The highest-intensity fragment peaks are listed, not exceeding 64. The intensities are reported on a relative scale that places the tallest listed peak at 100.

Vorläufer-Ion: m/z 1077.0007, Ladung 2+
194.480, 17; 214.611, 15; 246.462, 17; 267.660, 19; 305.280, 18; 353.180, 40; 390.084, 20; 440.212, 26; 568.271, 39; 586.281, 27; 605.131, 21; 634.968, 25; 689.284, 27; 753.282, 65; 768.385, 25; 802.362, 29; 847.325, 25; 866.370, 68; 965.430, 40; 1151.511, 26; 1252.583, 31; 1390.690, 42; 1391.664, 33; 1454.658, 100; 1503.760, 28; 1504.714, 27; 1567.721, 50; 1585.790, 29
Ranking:
* ELQSQISDTSVVLSM[Oxidation]DNS[Formyl]R - very weak, 20%
* ELQSQISDTSVVLS[Formyl]M[Oxidation]DNSR - very weak, 20%
* something else - weak, 60%
Fragment ions for the leading candidate:
866.37,y7
753.28,y6
1567.72,y14
353.18,b3-H2O
965.43,y8
568.27,b5-H2O
1252.58,y11
802.36,y7-CH4SO
689.28,y6-CH4SO
586.28,b5
440.21,b4-H2O
768.39,b7-H2O

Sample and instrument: The material is from Homo sapiens. The digesting enzyme was trypsin. Spectra were acquired by HCD fragmentation; the instrument was Q Exactive.